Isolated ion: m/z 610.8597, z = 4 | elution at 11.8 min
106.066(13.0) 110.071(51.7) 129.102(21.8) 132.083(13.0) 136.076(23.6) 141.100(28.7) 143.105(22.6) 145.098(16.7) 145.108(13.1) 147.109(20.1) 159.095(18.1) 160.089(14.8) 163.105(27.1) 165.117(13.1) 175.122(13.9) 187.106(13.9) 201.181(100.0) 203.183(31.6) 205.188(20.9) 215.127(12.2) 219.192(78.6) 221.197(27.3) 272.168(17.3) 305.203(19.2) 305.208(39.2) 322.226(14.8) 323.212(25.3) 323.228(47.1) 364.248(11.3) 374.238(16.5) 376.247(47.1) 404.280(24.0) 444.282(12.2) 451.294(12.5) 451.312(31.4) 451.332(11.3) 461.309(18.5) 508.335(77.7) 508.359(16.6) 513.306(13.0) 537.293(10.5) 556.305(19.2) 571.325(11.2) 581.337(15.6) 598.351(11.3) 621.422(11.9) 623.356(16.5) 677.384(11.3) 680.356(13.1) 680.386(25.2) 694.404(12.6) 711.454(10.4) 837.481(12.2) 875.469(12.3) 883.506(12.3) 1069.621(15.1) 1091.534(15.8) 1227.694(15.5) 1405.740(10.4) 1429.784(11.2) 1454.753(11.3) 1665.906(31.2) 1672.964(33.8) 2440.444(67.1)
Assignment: [iTRAQ8plex]-RHIIGEK[iTRAQ8plex]DDFIGK[iTRAQ8plex], 99%
Modified residues: an iTRAQ 8-plex tag on the N-terminus, an iTRAQ 8-plex tag on K7 and an iTRAQ 8-plex tag on K13 | Monoisotopic mass: 2439.4366 Da | Error: -11.0 ppm | Share of listed intensity explained: 21% | Bond coverage: 7 of 12 | Neutral mass: 2439.410 Da
Ions assigned:
m/z 110.071: imm. H
m/z 305.208: cleaved tag
m/z 451.312: y1
m/z 461.309: b1
m/z 508.335: y2
m/z 581.337: b2-NH3
m/z 621.422: y3
m/z 711.454: b3
m/z 883.506: y5
m/z 1672.964: b9

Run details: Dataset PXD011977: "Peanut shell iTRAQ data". The sample analysed here came from Arachis hypogaea. The sample: run type: fraction series; material: shell; extract: high-pH reversed-phase peptide fraction; itraq channels: mixed treatment conditions. Enzymatic digestion was performed using trypsin. Mass spectrometer: TripleTOF 5600.